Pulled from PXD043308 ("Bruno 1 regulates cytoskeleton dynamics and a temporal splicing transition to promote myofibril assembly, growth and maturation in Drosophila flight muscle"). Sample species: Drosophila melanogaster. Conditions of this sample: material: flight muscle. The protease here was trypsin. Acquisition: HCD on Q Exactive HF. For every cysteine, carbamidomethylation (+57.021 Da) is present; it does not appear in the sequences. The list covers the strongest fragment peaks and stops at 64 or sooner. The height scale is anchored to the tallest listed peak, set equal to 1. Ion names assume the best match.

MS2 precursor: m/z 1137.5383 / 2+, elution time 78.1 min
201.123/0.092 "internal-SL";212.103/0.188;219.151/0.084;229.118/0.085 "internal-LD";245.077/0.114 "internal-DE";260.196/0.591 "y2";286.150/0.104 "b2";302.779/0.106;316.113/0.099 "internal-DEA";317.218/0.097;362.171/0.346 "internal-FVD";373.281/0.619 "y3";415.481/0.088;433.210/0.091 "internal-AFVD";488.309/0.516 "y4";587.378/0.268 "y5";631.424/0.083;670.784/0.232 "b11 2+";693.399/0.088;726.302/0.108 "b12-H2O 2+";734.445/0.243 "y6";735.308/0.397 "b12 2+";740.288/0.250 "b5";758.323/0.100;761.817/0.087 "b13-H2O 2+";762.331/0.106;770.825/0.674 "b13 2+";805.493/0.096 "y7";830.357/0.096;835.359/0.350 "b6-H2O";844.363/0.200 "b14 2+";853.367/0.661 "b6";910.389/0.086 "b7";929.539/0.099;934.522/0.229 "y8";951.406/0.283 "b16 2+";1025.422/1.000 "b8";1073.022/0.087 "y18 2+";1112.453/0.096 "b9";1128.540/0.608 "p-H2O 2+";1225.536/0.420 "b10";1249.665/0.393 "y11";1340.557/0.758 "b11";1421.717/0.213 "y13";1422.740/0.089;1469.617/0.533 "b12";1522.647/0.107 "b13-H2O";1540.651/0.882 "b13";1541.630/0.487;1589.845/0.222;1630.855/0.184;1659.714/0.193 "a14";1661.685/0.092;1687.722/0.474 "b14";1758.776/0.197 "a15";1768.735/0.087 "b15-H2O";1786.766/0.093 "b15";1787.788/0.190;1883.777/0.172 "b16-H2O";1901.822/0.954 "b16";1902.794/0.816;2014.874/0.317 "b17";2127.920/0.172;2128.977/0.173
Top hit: ERYCMIGDSLDEAFVDLIK (99%)
Modifications: only the fixed ones | Formula: C99H156N24O33S2 | Intensity explained: 80% | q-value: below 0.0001 | Protein: Tropomyosin-1, isoforms 33/34 (Tm1, P49455) | Taxon: Drosophila melanogaster | Precursor neutral mass: 2273.062 Da